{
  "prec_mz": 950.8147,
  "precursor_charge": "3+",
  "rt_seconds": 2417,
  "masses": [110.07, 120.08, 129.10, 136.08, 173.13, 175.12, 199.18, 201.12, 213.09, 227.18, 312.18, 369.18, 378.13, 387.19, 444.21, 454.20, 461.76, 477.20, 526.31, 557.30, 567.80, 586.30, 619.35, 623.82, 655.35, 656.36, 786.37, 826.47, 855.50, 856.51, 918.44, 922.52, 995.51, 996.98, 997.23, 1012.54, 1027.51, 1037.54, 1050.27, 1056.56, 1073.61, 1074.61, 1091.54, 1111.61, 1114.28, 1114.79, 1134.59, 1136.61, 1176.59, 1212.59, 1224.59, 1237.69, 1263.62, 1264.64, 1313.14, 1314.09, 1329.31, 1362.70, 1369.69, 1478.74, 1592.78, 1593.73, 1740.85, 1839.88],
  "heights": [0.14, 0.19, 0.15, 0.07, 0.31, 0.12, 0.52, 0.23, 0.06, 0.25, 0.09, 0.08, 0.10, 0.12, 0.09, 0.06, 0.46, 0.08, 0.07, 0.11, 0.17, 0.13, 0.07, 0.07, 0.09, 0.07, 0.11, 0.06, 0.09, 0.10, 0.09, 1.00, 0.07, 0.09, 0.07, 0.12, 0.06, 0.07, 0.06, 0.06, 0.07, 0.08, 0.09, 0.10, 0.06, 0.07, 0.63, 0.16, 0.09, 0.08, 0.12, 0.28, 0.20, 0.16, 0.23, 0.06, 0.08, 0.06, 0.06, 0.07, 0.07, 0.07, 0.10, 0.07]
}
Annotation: 175.12 -> y1 +R, 312.18 -> y2 +H, 526.31 -> y4 +TI, 655.35 -> y5 +E, 922.52 -> y8 +PGL, 461.76 -> y8^2, 1037.54 -> y9 +D, 1134.59 -> y10 +P, 567.80 -> y10^2, 1362.70 -> y12 +VE, 1592.78 -> y14 +DD, 227.18 -> b2 +IL, 557.30 -> b6, 1012.54 -> b10, 1111.61 -> b11 +V, 995.51 -> b10-NH3, 199.18 -> a2, 173.13 -> int(LS-CO), 201.12 -> int(LS), 213.09 -> int(PD), 378.13 -> int(FDD), 387.19 -> int(LSDA), 477.20 -> int(VFDD), 110.07 -> Imm-H, 120.08 -> Imm-F
Peptide call: ILSDAGIENVVFDDVEPDPGLETIHR (99%)
Formula: C125H196N32O44
Explained intensity: 58%
Bonds covered: 13 of 25
Protein match: Alcohol dehydrogenase (SAMN02745219_01399, A0A1M6F877)
Position in protein: 54-79
Precursor neutral mass: 2849.422 Da

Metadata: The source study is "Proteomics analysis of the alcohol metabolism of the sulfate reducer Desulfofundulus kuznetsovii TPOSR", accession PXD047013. The sample was obtained from Desulfofundulus sp. TPOSR. Sample conditions: strain: TPOSR (DSM 110707); genome: GCF_011393055.1; material: cells; treatment: lactate (20 mM) as electron donor; time: mid-exponential phase. Enzymatic digestion was performed using trypsin. Acquired on Orbitrap Exploris 480 with HCD.